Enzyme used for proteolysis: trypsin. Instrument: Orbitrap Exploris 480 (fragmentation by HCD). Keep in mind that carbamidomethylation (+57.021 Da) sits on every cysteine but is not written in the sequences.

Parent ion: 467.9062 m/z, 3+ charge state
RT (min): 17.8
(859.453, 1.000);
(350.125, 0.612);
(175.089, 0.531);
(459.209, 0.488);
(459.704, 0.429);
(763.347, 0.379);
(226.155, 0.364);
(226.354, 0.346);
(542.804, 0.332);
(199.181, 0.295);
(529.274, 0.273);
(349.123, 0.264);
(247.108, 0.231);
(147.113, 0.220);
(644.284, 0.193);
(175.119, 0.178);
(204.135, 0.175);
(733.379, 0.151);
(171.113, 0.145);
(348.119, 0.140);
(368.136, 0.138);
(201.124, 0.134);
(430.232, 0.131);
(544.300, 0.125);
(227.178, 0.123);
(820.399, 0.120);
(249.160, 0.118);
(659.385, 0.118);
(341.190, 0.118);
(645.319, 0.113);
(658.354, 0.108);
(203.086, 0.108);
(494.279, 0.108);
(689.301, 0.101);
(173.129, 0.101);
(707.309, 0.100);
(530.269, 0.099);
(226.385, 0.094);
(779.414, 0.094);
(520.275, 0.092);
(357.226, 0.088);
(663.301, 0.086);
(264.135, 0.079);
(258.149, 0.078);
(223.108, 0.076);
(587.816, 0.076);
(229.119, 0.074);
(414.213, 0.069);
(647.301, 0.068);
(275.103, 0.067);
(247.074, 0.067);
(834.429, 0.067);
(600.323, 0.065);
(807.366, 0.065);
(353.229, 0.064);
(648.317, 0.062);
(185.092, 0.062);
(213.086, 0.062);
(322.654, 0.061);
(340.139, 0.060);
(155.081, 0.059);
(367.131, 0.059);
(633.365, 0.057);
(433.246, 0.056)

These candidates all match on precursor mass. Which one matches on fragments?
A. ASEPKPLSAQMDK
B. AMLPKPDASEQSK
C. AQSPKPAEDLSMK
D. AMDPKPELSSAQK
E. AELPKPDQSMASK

The answer is D. Matches among the b and y ions: 1 for A, 3 for B, 1 for C, 10 for D and 1 for E.

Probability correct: 0.99
Annotation: 859.453 -> y8; 175.089 -> a2; 542.804 -> y10++; 147.113 -> y1; 430.232 -> y8++; 203.086 -> b2; 494.279 -> y9++; 520.275 -> y5; 258.149 -> y2-NH3; 600.323 -> y11++; 633.365 -> y6; 433.246 -> y4